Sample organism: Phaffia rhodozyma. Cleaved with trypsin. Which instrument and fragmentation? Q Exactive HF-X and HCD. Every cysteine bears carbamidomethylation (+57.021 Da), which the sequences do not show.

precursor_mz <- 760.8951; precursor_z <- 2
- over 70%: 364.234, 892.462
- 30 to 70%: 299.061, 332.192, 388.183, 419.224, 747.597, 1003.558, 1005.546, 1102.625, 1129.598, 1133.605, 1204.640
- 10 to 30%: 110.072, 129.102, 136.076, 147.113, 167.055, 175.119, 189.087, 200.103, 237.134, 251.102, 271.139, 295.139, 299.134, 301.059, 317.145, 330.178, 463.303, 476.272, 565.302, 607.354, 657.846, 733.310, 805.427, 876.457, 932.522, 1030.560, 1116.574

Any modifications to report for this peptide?
Nope.

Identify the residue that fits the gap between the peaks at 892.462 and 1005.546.
The spacing comes out at 113.084. That corresponds to leucine or isoleucine (L/I), residue mass 113.084.

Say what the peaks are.
147.11 [y1 +K], 476.27 [y4 +SLE], 805.43 [y7 +SLE], 892.46 [y8 +S], 1005.55 [y9 +I], 1133.61 [y10 +Q], 1204.64 [y11 +A], 189.09 [b2 +TS], 317.15 [b3 +Q], 388.18 [b4 +A], 129.10 [y1-18], 1116.57 [y10-17], 657.85 [y12-18(2+)], 299.13 [b3-18]

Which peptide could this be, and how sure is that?
TSQAQISSLESLEK
Estimated confidence: 99%

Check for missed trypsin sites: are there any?
None present.

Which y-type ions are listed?
y1, y4, y7, y8, y9, y10 and y11.